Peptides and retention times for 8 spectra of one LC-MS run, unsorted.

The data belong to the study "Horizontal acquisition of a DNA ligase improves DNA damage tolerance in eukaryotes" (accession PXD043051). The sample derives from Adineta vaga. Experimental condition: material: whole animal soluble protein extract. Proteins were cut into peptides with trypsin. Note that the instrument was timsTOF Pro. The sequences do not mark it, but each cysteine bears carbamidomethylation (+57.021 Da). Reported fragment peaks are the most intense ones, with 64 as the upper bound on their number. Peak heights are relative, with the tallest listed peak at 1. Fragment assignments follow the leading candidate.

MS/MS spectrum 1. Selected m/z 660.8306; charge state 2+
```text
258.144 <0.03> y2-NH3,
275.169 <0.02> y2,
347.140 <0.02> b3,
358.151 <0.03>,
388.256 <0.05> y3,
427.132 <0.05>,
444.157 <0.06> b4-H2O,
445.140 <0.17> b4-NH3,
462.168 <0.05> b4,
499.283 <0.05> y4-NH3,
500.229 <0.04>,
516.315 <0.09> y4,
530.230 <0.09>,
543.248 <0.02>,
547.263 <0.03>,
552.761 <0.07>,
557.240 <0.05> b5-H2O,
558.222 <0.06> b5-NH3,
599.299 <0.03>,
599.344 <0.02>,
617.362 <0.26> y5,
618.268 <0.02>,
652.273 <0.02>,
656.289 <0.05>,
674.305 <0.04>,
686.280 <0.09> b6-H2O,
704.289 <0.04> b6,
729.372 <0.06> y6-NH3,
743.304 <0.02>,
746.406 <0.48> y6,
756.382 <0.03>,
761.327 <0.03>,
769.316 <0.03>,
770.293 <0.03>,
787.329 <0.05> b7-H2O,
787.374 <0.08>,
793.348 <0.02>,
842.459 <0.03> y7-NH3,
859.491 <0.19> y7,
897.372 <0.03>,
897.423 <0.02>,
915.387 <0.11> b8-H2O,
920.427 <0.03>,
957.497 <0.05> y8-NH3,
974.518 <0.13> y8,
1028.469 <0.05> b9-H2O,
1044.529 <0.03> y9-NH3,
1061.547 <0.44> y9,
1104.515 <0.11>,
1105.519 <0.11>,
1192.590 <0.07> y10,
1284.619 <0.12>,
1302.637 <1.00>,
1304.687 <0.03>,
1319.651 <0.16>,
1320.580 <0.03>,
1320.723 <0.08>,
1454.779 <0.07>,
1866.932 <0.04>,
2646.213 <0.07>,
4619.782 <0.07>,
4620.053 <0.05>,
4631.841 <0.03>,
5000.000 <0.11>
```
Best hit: QMSDIETQLQK
Probability: 99%
Recorded at 35.9 min

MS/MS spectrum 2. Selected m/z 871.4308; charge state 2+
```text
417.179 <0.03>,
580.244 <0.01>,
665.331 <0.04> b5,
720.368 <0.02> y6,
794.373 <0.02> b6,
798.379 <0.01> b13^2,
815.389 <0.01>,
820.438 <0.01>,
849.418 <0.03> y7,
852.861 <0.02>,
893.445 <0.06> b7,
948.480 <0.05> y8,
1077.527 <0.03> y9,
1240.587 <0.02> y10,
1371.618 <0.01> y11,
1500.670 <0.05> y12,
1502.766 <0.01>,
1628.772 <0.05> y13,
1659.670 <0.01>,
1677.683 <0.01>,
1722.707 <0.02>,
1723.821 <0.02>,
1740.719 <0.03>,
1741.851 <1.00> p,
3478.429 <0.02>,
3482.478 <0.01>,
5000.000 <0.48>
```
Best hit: IKEMYEVEMNEAKK
Probability: 99%
Recorded at 27.6 min

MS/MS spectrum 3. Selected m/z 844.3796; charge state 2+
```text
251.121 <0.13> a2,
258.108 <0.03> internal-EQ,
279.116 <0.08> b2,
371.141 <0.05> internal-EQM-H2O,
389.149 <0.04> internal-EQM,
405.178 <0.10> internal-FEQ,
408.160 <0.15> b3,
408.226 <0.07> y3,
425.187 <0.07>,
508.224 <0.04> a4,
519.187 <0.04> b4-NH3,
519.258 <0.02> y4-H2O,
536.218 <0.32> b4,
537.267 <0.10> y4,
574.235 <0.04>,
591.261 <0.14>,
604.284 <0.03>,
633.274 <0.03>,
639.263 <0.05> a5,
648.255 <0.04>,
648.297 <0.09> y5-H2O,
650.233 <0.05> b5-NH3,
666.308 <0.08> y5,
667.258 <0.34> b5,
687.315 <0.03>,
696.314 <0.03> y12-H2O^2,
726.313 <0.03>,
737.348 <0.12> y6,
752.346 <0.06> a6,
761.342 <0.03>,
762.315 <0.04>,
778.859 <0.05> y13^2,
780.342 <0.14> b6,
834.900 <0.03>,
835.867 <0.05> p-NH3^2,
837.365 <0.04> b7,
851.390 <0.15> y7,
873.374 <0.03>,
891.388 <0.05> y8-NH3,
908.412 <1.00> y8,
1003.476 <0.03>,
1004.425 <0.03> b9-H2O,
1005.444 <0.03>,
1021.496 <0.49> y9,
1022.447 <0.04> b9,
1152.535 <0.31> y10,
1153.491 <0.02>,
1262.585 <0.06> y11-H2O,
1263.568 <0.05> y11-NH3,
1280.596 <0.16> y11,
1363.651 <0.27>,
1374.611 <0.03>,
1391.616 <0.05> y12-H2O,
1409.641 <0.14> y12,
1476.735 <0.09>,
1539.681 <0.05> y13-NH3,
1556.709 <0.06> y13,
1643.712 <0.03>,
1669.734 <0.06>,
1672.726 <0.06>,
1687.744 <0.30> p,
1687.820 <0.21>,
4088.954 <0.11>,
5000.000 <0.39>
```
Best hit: MFEQMIGNAEEFNK
Probability: 99%
Recorded at 65.2 min

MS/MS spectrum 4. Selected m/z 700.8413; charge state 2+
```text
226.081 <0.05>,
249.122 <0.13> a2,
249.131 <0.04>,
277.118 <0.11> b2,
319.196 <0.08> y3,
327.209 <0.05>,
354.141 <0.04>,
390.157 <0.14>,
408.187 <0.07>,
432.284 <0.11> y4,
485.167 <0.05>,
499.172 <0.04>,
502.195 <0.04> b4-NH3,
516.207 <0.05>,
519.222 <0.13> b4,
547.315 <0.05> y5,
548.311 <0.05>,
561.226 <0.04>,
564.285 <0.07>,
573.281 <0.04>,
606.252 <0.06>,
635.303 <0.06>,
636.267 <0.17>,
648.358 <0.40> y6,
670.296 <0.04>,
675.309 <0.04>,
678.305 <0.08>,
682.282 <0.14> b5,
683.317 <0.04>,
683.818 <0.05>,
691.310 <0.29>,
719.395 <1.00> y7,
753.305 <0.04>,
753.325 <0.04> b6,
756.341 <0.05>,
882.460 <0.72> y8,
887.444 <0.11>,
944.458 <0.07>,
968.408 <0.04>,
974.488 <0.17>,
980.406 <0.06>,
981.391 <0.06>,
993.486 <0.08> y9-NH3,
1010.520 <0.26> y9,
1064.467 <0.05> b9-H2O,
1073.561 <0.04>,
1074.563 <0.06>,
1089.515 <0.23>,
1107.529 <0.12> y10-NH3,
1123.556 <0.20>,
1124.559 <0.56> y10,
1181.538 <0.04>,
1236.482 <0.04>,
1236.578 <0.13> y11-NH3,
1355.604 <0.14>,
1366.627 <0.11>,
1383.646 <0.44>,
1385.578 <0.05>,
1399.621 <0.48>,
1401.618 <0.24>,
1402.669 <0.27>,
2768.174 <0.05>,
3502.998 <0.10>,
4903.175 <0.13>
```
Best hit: FENQYATDLATK
Probability: 99%
Recorded at 37.5 min

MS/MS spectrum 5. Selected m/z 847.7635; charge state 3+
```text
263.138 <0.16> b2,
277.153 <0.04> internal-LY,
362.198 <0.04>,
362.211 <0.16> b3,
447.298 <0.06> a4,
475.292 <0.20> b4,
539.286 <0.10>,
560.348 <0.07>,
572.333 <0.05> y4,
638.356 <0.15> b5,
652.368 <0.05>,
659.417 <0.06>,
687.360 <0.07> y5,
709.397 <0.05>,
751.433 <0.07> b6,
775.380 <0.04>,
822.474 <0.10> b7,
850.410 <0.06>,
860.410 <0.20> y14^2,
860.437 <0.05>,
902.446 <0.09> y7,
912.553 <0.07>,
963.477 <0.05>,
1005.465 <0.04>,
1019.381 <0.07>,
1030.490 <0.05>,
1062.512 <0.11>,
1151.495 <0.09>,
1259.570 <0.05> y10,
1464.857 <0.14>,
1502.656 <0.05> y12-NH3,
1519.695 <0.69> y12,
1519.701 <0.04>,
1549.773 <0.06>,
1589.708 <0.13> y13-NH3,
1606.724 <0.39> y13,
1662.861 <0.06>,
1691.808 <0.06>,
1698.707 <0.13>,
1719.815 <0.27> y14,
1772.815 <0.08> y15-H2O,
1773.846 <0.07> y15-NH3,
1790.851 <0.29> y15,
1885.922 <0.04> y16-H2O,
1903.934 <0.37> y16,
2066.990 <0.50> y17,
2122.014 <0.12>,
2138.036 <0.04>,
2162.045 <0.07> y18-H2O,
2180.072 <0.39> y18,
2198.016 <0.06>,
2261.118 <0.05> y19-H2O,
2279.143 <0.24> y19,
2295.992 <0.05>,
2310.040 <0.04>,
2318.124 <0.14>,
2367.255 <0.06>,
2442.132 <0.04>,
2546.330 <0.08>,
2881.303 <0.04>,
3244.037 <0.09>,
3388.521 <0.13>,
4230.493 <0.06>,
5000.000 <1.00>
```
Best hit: YVVLYLALSPYNNEQSDFLHR
Probability: 99%
Recorded at 84.6 min

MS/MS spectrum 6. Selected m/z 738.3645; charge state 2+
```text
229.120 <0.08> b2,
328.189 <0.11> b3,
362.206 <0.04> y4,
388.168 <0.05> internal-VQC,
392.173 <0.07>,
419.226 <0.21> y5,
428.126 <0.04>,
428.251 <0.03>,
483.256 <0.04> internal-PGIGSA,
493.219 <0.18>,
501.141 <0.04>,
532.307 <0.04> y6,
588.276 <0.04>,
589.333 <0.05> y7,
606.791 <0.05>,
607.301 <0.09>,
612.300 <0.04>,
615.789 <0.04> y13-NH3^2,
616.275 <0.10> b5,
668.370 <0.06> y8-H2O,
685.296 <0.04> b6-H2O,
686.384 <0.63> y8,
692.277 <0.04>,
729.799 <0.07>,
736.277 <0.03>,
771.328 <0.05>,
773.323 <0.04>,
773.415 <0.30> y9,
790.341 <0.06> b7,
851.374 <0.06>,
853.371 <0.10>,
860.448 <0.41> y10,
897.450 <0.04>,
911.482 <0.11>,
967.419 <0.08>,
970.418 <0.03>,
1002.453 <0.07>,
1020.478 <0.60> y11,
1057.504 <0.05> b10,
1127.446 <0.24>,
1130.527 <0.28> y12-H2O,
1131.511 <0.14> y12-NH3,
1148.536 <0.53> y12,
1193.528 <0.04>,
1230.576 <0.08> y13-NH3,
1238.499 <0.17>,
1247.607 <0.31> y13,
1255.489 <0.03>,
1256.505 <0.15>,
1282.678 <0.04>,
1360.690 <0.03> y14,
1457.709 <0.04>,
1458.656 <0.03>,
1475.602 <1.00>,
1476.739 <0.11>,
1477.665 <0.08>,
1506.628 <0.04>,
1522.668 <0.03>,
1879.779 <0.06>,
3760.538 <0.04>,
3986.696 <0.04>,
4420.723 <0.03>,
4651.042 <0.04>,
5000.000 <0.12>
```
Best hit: DIVQCSSPGIGSAGK
Probability: 99%
Recorded at 34.9 min

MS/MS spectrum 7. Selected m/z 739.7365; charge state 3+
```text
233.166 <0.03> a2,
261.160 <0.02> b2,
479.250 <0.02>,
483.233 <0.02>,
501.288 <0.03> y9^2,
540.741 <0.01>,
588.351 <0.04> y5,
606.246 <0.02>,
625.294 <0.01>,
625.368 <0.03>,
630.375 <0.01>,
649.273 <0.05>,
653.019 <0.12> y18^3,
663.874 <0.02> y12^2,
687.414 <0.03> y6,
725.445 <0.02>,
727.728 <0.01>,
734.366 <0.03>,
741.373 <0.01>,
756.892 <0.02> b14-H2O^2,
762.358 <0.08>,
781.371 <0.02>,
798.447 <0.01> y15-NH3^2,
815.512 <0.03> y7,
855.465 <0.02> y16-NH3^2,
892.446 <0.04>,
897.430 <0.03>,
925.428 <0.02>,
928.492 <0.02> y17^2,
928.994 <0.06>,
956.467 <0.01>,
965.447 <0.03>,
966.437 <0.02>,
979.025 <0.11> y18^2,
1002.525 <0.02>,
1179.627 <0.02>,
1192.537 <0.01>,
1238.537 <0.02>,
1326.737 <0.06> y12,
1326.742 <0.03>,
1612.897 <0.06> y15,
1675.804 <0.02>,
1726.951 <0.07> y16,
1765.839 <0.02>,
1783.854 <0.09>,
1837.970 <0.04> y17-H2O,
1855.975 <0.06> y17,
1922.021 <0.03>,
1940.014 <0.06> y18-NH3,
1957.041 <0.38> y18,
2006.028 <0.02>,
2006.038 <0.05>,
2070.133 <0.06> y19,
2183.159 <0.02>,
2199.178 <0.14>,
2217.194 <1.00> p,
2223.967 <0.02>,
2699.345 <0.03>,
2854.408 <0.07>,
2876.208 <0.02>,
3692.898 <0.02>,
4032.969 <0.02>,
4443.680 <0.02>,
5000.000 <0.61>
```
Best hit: FLTENGTKPLDADKVNSIVR
Probability: 99%
Recorded at 48.3 min

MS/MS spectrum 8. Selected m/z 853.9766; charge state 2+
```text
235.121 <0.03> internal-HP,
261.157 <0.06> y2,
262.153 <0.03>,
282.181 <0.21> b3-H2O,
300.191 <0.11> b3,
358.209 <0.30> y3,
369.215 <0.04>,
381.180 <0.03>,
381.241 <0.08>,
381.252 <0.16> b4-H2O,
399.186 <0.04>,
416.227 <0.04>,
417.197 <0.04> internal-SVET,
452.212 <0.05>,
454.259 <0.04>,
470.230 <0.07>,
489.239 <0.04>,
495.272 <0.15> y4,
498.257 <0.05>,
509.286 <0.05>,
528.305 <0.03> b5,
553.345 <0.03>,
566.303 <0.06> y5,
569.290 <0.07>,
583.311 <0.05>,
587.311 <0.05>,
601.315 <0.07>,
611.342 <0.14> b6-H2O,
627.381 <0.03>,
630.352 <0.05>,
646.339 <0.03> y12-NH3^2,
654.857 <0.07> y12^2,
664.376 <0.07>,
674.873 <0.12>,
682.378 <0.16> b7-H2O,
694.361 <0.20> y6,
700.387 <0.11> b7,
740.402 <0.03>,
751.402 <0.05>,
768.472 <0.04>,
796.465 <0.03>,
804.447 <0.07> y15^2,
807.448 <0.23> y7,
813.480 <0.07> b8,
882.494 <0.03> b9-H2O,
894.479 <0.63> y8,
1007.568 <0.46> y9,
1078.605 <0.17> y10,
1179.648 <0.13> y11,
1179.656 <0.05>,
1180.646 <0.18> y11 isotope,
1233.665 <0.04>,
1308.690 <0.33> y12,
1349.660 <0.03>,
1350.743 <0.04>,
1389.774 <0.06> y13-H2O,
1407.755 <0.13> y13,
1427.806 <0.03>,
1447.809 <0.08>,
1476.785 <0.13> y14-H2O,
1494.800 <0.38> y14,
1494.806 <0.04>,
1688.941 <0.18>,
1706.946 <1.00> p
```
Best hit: VLSVETALSIQAHPNK
Probability: 99%
Recorded at 51.1 min